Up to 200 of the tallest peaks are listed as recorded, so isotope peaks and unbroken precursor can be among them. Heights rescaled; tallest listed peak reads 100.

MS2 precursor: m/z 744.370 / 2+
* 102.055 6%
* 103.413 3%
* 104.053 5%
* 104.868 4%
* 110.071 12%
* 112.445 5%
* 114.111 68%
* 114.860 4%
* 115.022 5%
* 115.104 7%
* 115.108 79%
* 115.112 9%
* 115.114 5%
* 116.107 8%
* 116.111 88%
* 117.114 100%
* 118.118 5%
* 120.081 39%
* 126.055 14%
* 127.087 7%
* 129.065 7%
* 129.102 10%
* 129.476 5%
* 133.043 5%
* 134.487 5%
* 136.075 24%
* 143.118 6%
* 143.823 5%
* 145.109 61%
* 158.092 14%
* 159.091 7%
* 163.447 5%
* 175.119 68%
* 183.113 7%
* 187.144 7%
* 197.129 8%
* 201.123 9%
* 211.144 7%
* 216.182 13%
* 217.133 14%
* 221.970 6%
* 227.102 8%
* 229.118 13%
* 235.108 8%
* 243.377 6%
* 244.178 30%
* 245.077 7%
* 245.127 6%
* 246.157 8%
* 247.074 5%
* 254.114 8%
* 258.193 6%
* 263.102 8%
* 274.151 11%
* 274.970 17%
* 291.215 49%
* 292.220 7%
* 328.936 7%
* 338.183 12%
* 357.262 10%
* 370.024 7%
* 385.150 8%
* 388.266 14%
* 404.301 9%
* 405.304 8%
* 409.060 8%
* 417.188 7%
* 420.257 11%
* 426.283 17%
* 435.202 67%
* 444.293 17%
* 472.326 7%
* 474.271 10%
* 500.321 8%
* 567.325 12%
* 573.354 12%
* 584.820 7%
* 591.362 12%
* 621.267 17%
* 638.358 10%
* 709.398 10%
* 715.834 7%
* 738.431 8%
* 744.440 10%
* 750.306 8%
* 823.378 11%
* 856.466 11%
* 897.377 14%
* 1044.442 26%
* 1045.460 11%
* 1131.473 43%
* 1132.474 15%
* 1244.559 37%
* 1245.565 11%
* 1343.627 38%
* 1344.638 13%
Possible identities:
  (itraq4)-VLSFFEADMER	confident, 99%
Calculated mass: 1486.7248 Da
Matched intensity: 62%
From protein: KIF-binding protein (Kifbp, Q6ZPU9)
Taxon: Mus musculus
Residues the ladder does not order: A7-D8, M9-E10
Assigned peaks: imm. E 102.06; imm. M 104.05; reporter ion 114.11; reporter ion 115.10; reporter ion 115.11; reporter ion 115.11; reporter ion 115.11; reporter ion 116.11; reporter ion 116.11; reporter ion 117.11; reporter ion isotope 118.12; imm. F 120.08; tag ion 145.11; y1-NH3+ 158.09; y1+ 175.12; internal LS-H2O 183.11; internal LS 201.12; a1+ 216.18; internal SF 235.11; b1+ 244.18; internal DM 247.07; b2+ 357.26; y3-H2O+ 417.19; b3-H2O+ 426.28; y3+ 435.20; b3+ 444.29; b4-H2O+ 573.35; b4+ 591.36; y5+ 621.27; b5+ 738.43; y6+ 750.31; y7+ 897.38; y8+ 1044.44; y9+ 1131.47; y9+ isotope 1132.47; y10+ 1244.56; y10+ isotope 1245.57

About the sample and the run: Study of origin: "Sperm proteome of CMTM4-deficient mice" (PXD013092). This sample is of Mus musculus origin. Conditions of this sample: material: sperm; itraq mix: Cmtm4 knockout and wild type. The peptides come from proteins digested with trypsin. Recorded on Q Exactive.